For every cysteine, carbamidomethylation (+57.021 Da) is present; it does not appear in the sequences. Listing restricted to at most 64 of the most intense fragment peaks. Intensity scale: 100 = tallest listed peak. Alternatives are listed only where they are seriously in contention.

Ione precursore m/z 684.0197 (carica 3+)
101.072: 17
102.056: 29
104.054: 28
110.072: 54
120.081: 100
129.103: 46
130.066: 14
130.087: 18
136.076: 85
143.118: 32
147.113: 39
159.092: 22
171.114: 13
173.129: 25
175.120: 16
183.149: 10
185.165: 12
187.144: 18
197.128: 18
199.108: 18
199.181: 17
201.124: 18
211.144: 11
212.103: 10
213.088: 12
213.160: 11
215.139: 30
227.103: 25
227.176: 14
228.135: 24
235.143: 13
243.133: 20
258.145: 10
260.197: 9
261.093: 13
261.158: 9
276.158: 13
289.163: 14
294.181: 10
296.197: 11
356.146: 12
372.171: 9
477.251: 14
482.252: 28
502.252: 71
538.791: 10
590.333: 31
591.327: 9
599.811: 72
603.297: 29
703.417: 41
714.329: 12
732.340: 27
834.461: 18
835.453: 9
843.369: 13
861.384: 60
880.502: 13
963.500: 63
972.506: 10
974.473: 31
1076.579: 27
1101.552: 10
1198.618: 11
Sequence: PLHELIMQ(+0.98)LLEETPEEK, probability 99%
PTMs: deamidation on Q8; Precursor mass error: +1.6 ppm; Intensity explained: 59%; Backbone bonds with an ion: 13 of 16; Measured neutral mass: 2049.037 Da; Order not fixed by the main ion series: P1-L2, H3-E4, P14-E15
Annotated peaks:
502.252: y4
963.500: b8
861.384: y7
110.072: immonium H
129.103: y1-H2O
703.417: b6
147.113: y1
590.333: b5
974.473: y8
215.139: int EL-CO
603.297: y5
102.056: immonium E
104.054: immonium M
482.252: b8++
1076.579: b9
732.340: y6
227.103: int PE
243.133: int EL
834.461: b7
130.087: y1-NH3
199.108: int TP
199.181: int LI-CO
130.066: y2-NH3++
477.251: b4
227.176: int LI
261.093: int MQ(+0.98)
276.158: y2
171.114: int TP-CO
843.369: y7-H2O
356.146: int PEE
714.329: y6-H2O
211.144: b2
258.145: y2-H2O
538.791: b9++
183.149: a2

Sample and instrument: The material is from Homo sapiens. Fragmentation by HCD.